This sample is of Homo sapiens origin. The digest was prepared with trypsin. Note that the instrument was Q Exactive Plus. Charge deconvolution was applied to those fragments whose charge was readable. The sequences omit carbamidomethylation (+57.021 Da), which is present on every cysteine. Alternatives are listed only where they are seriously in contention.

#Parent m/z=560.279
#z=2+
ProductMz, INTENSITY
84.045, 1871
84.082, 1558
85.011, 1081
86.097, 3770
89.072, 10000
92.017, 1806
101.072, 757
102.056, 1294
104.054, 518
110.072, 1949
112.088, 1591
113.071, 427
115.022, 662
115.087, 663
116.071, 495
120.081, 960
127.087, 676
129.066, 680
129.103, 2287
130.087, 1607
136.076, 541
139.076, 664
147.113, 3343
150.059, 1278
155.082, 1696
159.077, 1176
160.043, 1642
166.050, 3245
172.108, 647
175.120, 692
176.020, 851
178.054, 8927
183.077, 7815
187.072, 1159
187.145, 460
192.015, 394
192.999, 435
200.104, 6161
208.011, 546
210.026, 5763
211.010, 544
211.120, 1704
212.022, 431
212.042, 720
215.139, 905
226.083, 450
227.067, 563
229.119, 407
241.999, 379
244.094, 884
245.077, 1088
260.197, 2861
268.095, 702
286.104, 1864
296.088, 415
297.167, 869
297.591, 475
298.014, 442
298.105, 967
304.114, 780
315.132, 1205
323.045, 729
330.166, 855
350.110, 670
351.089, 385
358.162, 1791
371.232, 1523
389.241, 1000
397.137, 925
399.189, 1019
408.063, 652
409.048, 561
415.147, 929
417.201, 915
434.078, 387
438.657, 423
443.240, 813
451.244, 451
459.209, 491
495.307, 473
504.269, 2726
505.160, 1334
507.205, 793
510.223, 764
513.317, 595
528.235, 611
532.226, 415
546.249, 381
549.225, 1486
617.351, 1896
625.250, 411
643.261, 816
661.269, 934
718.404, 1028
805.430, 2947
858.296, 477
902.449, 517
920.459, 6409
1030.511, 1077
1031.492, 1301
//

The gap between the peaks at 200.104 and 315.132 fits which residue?
The gap amounts to 115.028; the matching residue is aspartate (D) at residue mass 115.027.

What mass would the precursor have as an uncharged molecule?
Taking the proton mass 1.00728 off the m/z and then multiplying by 2 gives 1118.543 Da.

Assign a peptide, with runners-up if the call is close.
{"AQDSTLDEIK": "99%"}

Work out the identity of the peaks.
mz,ion
84.045,E-H2O immonium
84.082,K-NH3 immonium
86.097,L/I immonium
101.072,Q immonium
102.056,E immonium
129.103,y1-H2O
130.087,y1-NH3
147.113,y1
172.108,a2
183.077,b2-NH3
200.104,b2
260.197,y2
286.104,internal DST-H2O
298.105,b3-NH3
304.114,internal DST
315.132,b3
330.166,internal TLD
358.162,internal LDE
371.232,y3-H2O
389.241,y3
417.201,internal DSTL
459.209,internal TLDE
504.269,y4
617.351,y5
718.404,y6
805.430,y7
902.449,y8-H2O
920.459,y8
1030.511,y9-H2O
1031.492,y9-NH3

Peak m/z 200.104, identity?
m/z 200.104, ion b2, the first 2 residues (AQ), charge 1+.

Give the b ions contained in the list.
b2 and b3.